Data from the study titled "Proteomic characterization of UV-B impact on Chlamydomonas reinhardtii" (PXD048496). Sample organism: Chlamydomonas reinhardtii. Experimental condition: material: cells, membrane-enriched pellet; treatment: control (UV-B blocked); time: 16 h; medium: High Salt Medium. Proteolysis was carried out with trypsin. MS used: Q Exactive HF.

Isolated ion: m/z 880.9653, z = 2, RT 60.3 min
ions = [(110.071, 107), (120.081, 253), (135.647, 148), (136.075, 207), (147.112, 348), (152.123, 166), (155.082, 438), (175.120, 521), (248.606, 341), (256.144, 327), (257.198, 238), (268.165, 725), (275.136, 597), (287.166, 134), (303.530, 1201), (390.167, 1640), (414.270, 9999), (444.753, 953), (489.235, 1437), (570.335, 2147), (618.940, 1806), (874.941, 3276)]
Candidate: [Formyl]-FVDVM[Oxidation]KEQNIVPGIK, probability 40%
Assignments: 120.081 is immonium F; 147.112 is y1; 155.082 is int. PG; 268.165 is int. PGI; 275.136 is b2; 390.167 is b3; 414.270 is y4; 489.235 is b4